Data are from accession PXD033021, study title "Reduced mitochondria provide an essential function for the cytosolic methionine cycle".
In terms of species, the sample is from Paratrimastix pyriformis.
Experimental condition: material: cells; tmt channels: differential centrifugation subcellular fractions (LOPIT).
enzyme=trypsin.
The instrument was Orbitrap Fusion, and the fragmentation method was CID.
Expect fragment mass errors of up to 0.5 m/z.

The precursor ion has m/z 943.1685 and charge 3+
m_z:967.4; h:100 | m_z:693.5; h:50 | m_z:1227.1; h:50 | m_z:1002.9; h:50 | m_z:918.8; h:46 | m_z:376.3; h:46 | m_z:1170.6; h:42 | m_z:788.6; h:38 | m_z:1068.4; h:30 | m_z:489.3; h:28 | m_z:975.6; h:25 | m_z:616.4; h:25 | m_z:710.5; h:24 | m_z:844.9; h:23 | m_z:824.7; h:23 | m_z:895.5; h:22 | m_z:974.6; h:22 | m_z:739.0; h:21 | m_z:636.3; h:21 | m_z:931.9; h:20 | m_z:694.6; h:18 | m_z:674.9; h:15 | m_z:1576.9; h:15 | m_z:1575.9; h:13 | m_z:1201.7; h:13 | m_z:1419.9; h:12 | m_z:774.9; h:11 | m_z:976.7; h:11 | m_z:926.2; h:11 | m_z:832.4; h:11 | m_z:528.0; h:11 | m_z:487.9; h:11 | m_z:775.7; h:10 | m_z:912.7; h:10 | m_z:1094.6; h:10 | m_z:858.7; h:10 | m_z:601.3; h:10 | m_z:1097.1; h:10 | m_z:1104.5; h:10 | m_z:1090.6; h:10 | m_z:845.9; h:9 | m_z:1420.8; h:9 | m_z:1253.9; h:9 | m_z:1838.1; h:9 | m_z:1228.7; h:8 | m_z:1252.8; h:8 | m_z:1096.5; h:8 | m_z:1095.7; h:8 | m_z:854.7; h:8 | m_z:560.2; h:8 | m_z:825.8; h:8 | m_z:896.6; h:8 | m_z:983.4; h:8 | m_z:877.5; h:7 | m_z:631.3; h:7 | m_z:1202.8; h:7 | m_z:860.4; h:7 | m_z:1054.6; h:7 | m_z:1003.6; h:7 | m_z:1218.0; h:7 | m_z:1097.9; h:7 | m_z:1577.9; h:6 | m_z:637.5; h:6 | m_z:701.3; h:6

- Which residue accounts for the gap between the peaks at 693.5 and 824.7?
  It works out to 131.2, which fits methionine (M) (residue mass 131.0).

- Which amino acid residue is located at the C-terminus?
  Lysine, written K.

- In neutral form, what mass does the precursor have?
  It comes to 2826.484 Da, via (m/z − 1.00728) × 3.

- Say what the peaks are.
  376.3 y1, 489.3 y2 or a3, 528.0 b9++, 616.4 b4, 636.3 y3, 637.5 y3 13C, 674.9 b11++, 693.5 y4, 694.6 y4 13C, 701.3 b12-H2O++, 710.5 b12++, 739.0 b13++, 788.6 b14++, 824.7 y5, 825.8 y5 13C, 832.4 b15++, 858.7 b16-H2O++, 877.5 y6-H2O, 895.5 y6, 896.6 y6 13C, 931.9 b17++, 967.4 b18++, 983.4 b8, 1002.9 b19++, 1054.6 b9, 1068.4 b20++, 1094.6 y8, 1095.7 y8 13C, 1096.5 b21++, 1201.7 b10, 1202.8 b10 13C, 1252.8 y10, 1419.9 b12, 1420.8 b12 13C, 1575.9 b14, 1576.9 b14 13C

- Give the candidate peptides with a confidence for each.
  1. (tmt)-GDDVPAAQAFFAGVSAQAAMGFLK(tmt) - 99%